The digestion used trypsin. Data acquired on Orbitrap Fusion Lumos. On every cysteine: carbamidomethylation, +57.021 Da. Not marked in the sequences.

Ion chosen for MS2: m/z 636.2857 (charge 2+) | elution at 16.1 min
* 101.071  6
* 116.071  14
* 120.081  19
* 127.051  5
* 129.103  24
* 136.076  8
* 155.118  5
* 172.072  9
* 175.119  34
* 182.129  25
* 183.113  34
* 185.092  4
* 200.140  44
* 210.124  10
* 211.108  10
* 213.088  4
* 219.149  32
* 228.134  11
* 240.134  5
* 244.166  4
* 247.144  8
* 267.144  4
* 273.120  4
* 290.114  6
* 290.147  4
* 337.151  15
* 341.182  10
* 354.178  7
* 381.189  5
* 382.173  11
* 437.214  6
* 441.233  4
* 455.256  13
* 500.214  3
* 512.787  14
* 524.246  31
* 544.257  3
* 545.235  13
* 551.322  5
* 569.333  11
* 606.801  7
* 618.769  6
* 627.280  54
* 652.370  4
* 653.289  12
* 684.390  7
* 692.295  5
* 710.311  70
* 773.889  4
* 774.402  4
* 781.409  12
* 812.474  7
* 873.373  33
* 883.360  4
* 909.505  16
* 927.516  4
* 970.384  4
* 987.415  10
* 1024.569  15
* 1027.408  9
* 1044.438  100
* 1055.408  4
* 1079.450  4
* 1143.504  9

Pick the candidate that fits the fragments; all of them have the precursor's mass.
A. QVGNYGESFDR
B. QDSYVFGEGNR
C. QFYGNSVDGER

A, i.e. QVGNYGESFDR. Matched b and y ions stand at 11 for A, 2 for B and 2 for C.

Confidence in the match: confident
Peak annotations:
* 101.071 = a1+
* 120.081 = imm. F
* 136.076 = imm. Y
* 172.072 = int(GN)
* 175.119 = y1+
* 200.140 = a2+
* 210.124 = b2-H2O+
* 211.108 = b2-NH3+
* 228.134 = b2+
* 267.144 = b3-H2O+
* 273.120 = y2-NH3+
* 290.147 = y2+
* 381.189 = b4-H2O+
* 382.173 = b4-NH3+
* 437.214 = y3+
* 524.246 = y4+
* 544.257 = b5-H2O+
* 545.235 = b5-NH3+
* 627.280 = precursor-H2O++
* 653.289 = y5+
* 692.295 = y6-H2O+
* 710.311 = y6+
* 873.373 = y7+
* 970.384 = y8-NH3+
* 987.415 = y8+
* 1027.408 = y9-NH3+
* 1044.438 = y9+
* 1079.450 = b10-H2O+
* 1143.504 = y10+